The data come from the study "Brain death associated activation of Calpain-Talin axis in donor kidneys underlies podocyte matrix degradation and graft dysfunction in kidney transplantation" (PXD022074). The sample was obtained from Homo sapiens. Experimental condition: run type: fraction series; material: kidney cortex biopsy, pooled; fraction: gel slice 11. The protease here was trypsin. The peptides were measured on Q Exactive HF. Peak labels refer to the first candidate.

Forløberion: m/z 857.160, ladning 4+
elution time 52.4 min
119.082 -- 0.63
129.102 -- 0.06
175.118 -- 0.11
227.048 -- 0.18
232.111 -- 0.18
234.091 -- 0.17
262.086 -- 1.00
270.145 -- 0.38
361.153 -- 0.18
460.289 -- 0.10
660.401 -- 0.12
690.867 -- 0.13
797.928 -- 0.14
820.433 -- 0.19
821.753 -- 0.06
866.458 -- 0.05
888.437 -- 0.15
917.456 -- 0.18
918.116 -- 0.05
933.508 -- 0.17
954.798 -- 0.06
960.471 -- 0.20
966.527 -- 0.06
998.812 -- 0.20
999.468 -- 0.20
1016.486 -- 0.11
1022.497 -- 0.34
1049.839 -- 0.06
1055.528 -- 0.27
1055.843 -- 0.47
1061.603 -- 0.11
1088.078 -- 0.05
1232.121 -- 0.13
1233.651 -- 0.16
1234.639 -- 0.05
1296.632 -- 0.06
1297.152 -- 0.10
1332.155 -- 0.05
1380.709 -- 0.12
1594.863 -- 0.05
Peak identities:
175.118 → y1 +R
460.289 → y4 +ATL
660.401 → y6 +TV
820.433 → y7 +C[Carbamidomethyl]
933.508 → y8 +L
1061.603 → y9 +K
1233.651 → y11 +GD
1380.709 → y12 +F
690.867 → y12++
1594.863 → y14 +TL
797.928 → y14++
866.458 → y15++ +H
966.527 → y17++ +SL
1088.078 → y19++ +DK
1232.121 → y21++ +NC[Propionamide]
821.753 → y21+++
1296.632 → y22++ +E
1332.155 → y23++ +A
888.437 → y23+++
917.456 → y24+++ +S
960.471 → y25+++ +E
998.812 → y26+++ +D
1022.497 → y27+++ +A
1055.528 → y28+++ +V
262.086 → b2 +TC[Carbamidomethyl]
361.153 → b3 +V
234.091 → a2
Proposed sequence: TC[Carbamidomethyl]VADESAENC[Propionamide]DKSLHTLFGDKLC[Carbamidomethyl]TVATLR
Confidence: 70%
Close rivals: none